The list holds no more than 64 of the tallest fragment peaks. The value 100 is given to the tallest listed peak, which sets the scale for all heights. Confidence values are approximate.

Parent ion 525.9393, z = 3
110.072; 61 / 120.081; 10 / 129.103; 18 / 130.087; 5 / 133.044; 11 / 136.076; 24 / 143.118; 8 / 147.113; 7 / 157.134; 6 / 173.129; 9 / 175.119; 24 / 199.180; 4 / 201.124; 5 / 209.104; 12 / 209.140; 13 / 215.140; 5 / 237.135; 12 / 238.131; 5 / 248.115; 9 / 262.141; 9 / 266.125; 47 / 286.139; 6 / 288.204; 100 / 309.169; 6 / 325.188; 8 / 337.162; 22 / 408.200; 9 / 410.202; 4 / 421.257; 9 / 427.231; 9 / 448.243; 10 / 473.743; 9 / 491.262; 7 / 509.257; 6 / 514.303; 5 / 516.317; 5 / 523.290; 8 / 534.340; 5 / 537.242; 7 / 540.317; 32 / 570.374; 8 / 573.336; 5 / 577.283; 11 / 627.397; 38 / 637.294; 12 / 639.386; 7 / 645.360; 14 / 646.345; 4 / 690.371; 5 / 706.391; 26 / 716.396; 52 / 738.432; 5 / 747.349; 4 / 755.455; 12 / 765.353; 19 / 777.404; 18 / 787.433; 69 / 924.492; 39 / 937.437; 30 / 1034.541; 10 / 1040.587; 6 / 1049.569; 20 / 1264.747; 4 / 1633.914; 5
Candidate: KSPNIVC(+57.02)SLESVDK [almost certain]
Chemical formula: C66H114N18O24S
Theoretical neutral mass: 1574.7974 Da
Intensity explained: 19%
Residues the ladder does not order: K1-N4, S11-V12
Peak identities:
  129.10 y1-H2O
  130.09 y1-NH3
  133.04 imm. C(cam)
  147.11 y1
  262.14 y2
  410.20 b4-NH3
  427.23 b4
  448.24 y4
  491.26 b9-H2O(2+)
  523.29 b5-NH3
  540.32 b5
  577.28 y5
  639.39 b6
  690.37 y6
  777.40 y7
  937.44 y8

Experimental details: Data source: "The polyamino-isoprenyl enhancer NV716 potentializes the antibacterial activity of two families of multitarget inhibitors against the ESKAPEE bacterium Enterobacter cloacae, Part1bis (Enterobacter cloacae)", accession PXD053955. Organism: Enterobacter cloacae. Sample conditions: strain: ATCC 23355; material: cell lysate; extract: streptavidin enrichment of click-labelled proteins. Protein digestion was performed with trypsin. Instrument | Q Exactive Plus. Note that fragments of known charge are reported as if singly charged.